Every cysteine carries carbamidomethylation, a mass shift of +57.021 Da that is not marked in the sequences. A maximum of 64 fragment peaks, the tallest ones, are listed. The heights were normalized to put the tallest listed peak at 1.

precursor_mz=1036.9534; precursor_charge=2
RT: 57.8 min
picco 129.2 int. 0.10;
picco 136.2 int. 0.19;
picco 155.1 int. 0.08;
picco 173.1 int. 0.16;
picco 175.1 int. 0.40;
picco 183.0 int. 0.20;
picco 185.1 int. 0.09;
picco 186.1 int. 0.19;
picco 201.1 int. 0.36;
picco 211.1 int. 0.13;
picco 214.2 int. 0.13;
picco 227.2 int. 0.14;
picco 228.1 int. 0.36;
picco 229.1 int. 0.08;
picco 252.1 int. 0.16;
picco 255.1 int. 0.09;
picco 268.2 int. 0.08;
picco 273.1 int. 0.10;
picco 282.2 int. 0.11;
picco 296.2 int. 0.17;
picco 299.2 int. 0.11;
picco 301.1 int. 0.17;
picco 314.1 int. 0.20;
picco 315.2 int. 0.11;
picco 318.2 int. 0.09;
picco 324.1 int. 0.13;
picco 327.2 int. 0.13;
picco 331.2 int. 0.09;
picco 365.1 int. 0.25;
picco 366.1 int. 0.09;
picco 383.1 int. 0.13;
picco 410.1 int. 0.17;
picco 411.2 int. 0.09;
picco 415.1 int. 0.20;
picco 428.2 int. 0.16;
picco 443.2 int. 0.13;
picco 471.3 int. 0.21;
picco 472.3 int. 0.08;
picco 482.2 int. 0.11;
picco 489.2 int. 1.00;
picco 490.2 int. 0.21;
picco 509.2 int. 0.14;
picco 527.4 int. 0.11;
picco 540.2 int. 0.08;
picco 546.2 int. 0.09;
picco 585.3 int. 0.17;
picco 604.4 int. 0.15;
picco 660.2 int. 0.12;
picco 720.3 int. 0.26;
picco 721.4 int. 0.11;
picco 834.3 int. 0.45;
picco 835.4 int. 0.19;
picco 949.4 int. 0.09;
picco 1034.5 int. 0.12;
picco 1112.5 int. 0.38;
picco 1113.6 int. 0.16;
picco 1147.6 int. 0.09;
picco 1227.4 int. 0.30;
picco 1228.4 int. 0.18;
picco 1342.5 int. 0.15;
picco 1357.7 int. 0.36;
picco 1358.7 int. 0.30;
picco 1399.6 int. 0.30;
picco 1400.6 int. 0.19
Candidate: EALNVFGN[+0.9840]DYDTEDGTGVR (prob. 0.90)
PTMs: deamidation on N8; Explained intensity: 52%; Backbone bonds with an ion: 14 of 18; Protein: UDP-glucose 4-epimerase (GALE, Q14376); Protein positions: 221-239; Observed mass: 2071.892 Da
Peak labels: y5 at 489.2, y8 at 834.3, y1 at 175.1, y10 at 1112.5, b2 at 201.1, y11 at 1227.4, y13 at 1399.6, y5 isotope at 490.2, b3 at 314.1, b2-H2O at 183.0, y13 isotope at 1400.6, y8 isotope at 835.4, Imm-Y at 136.2, y11 isotope at 1228.4, b4-H2O at 410.1, b3-H2O at 296.2, a2 at 173.1, b4 at 428.2, y10 isotope at 1113.6, y6 at 604.4, y12 at 1342.5, b5-H2O at 509.2, b5 at 527.4, y9 at 949.4, y3 at 331.2

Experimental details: Sample from Homo sapiens. Proteomic profiling of nine commonly used hepatocellular carcinoma cell lines, with each cell line's digest fractionated by high-pH reversed-phase chromatography into six fractions and analysed by data-dependent LC-MS/MS. The aim is a proteome overview of the cell lines and a spectral library for DIA quantification. The runs here are the six fractions of one replicate of the HCCLM3 cell line. The peptides come from proteins digested with trypsin. Mass spectrometer: Q Exactive HF. Fragmentation method: HCD. Fragments were measured at unit resolution, so match them within 0.5 m/z.